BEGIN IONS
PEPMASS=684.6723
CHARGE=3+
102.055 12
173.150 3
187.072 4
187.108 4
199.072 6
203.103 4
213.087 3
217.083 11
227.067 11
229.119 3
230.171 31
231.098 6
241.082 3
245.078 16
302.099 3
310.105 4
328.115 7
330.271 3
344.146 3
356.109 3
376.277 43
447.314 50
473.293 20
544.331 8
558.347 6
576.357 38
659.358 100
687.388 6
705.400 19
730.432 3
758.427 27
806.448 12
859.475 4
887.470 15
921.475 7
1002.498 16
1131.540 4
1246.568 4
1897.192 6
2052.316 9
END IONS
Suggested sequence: K[TMT6plex]DADVEDEDTEEAK[TMT6plex] (98%)
Formula: C79[13C]8H140N18[15N]2O36
Precursor error: +0.1 ppm
Intensity explained: 93%
Bonds covered: 12 of 13
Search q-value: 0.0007
From protein: RNA helicase aquarius (AQR, O60306)
Position in protein: 762-775
Protein's organism: Homo sapiens
Order not fixed by the main ion series: K1-D2
Peaks accounted for: E immonium (102.055) | int DA (187.072) | int DT-H2O (199.072) | int TE-CO (203.103) | int TE-H2O (213.087) | int DT (217.083) | int ED-H2O (227.067) | int VE (229.119) | whole tag (230.171) | int TE (231.098) | int ED (245.078) | int DAD (302.099) | a1 (330.271) | int DVE (344.146) | y1 (376.277) | y2 (447.314) | b2 (473.293) | b3 (544.331) | y3-H2O (558.347) | y3 (576.357) | b4 (659.358) | y4-H2O (687.388) | y4 (705.400) | a5 (730.432) | b5 (758.427) | y5 (806.448) | a6 (859.475) | b6 (887.470) | y6 (921.475) | b7 (1002.498) | b8 (1131.540) | b9 (1246.568)

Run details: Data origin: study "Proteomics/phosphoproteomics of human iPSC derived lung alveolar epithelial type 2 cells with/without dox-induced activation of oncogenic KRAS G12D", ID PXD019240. The sample was taken from Homo sapiens. Conditions of this sample: strain: iPSC line with NKX2-1 GFP and SFTPC tdTomato reporters; material: iPSC-derived alveolar epithelial type 2 cells; genotype: doxycycline-inducible KRAS G12D in AAVS1; extract: whole proteome; tmt mix: doxycycline vs vehicle. The digestion used trypsin. Instrument used: Q Exactive HF-X. Charge deconvolution was applied to those fragments whose charge was readable.